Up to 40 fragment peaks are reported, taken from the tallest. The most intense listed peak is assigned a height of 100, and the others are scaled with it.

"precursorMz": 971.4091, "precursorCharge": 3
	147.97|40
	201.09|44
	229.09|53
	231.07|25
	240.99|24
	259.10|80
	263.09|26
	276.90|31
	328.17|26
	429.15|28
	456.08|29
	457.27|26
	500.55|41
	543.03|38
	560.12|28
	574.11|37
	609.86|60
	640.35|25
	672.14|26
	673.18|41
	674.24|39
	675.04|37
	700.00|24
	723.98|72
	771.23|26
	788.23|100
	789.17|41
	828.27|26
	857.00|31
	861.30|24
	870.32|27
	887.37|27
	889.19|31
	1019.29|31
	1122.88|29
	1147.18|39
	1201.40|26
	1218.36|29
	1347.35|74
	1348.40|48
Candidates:
- QGEMNEVTEEAEVEVVEENTSNSTEE (fairly confident, 90%)
Mods: none; Formula: C115H182N30O56S; Calculated monoisotopic mass: 2911.2037 Da; Precursor error: +0.6 ppm; Matched intensity: 46%; Bonds covered: 9 of 25; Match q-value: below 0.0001
Marked peaks: 147.97 -> y(1); 276.90 -> y(2); 543.03 -> b(5)-NH3; 560.12 -> b(5); 574.11 -> b(10)²⁺; 672.14 -> b(6)-NH3; 723.98 -> b(13)²⁺; 771.23 -> b(7)-NH3; 788.23 -> b(14)²⁺ or b(7); 861.30 -> a(8); 887.37 -> b(16)²⁺; 889.19 -> b(8); 1147.18 -> b(10); 1201.40 -> b(11)-NH3; 1218.36 -> b(11); 1347.35 -> b(12); 1348.40 -> b(12) M+1

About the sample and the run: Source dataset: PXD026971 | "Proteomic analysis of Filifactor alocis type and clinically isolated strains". The sample is from Filifactor alocis. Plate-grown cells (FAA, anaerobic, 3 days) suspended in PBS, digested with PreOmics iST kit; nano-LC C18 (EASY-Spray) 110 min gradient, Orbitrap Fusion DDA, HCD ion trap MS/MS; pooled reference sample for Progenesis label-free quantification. The sample: material: cells; medium: fastidious anaerobe agar; time: 3 days; extract: tryptic digest (PreOmics iST). Protease for the digest: trypsin. The instrument was Orbitrap Fusion, and the fragmentation method was HCD. Fragments were measured at unit resolution, so match them within 0.5 m/z.